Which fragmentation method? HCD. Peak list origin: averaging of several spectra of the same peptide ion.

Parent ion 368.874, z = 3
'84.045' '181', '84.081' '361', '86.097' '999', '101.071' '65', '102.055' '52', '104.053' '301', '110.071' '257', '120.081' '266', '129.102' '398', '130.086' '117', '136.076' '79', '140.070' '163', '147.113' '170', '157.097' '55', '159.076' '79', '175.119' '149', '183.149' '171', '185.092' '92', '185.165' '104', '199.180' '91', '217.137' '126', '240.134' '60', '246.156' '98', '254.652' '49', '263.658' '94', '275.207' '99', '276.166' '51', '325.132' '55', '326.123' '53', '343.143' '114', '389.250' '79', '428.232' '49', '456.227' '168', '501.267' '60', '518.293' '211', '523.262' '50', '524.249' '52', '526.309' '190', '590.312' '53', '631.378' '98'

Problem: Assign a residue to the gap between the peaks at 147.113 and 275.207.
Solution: Between the peaks lies a gap of 128.094, matching lysine (K), for which the residue mass is 128.095.

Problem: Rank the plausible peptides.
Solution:
1. QTMLINEKK - 0.99

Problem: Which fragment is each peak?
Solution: 84.05 imm(E-H2O) | 84.08 imm(K-NH3) | 86.10 imm(L/I) | 101.07 a1 | 102.06 imm(E) | 104.05 imm(M) | 129.10 y1-H2O | 130.09 y1-NH3 | 147.11 y1 | 275.21 y2 | 343.14 b3-H2O | 456.23 b4-H2O | 501.27 y4-NH3 | 518.29 y4 | 631.38 y5

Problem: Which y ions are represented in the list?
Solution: y1, y2, y4 and y5.

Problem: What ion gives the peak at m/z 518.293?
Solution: Ion: y4. m/z: 518.293. Corresponds to the last 4 residues (NEKK), charge 1+.

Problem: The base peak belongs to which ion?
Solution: m/z 86.097 represents imm(L/I), namely the immonium ion of leucine or isoleucine.

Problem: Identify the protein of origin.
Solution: Probable Fe(2+)-trafficking protein (yggX, P0A8P3), residues 46 to 54.